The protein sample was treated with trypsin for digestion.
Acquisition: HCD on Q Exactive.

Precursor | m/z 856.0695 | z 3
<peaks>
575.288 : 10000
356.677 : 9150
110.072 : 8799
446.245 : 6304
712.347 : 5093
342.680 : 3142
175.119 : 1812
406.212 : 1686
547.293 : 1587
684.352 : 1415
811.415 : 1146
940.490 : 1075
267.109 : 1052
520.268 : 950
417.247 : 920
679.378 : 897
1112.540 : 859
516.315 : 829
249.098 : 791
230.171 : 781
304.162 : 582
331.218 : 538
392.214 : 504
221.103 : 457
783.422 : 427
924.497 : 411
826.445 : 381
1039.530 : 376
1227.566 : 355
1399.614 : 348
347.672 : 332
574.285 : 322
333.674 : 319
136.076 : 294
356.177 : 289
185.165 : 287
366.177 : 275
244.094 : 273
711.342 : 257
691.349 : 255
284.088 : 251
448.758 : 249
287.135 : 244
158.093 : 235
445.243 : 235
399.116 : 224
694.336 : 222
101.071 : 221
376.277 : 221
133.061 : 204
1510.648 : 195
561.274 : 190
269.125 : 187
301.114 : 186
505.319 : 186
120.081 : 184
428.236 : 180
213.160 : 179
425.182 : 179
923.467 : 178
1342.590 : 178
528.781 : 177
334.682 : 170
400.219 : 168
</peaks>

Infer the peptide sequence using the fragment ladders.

The precursor appears at m/z 856.0695 with charge 3+; its neutral mass is 2565.187 Da.

y ions in order from the C-terminus, measured from water plus a proton (19.018):
y1 175.119: +156.101 = R
y2 304.162: +129.043 = E
y3 417.247: +113.085 = L/I
y4 516.315: +99.068 = V
y5 679.378: +163.063 = Y
y6 826.445: +147.067 = F
y7 940.490: +114.045 = N
y9 1112.540: +172.050 = tentatively D + G, order unknown
y10 1227.566: +115.026 = D
y11 1342.590: +115.024 = D
y12 1399.614: +57.024 = G
Remaining mass between the last y ion and MH+: 1166.58 = an unassigned stretch

Here is the b series, read from the N-terminus and starting from a proton (1.007):
b1 331.218: +330.211 = T with the terminal +229.16
b2 446.245: +115.027 = D
b3 575.288: +129.043 = E
b4 712.347: +137.059 = H
b5 811.415: +99.068 = V
b6 924.497: +113.082 = L/I
b7 1039.530: +115.033 = D

The complement of y 1399.614 lies 128.06 from b 1039.530: Q

What the steps support is [TMT6plex]-TDEHVLDQGDD<172.050>NFYVLER; they leave the rest open. L = Leu or Ile.

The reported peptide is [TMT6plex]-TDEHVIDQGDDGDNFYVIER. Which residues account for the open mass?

Gap 172.050 -> GD (172.048)
Its calculated mass is 2565.182 Da, and the precursor gives 2565.187.

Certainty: 99%
Interpreted peaks: 175.119 (y1), 304.162 (y2), 417.247 (y3), 516.315 (y4), 679.378 (y5), 826.445 (y6), 940.490 (y7), 1112.540 (y9), 1227.566 (y10), 1342.590 (y11), 1399.614 (y12), 331.218 (b1), 446.245 (b2), 575.288 (b3), 712.347 (b4), 356.677 (b4(2+)), 811.415 (b5), 406.212 (b5(2+)), 924.497 (b6), 1039.530 (b7), 520.268 (b7(2+)), 158.093 (y1-17), 287.135 (y2-17), 400.219 (y3-17), 923.467 (y7-17), 1510.648 (y13-17), 428.236 (b2-18), 694.336 (b4-18), 347.672 (b4-18(2+)), 547.293 (a3), 684.352 (a4), 783.422 (a5), 185.165 (internal VI-28), 213.160 (internal VI), 244.094 (internal DQ), 249.098 (internal EH-18), 267.109 (internal EH), 301.114 (internal DQG), 366.177 (internal EHV), 425.182 (internal NFY), 101.071 (Q immonium), 110.072 (H immonium), 120.081 (F immonium), 136.076 (Y immonium), 230.171 (cleaved tag)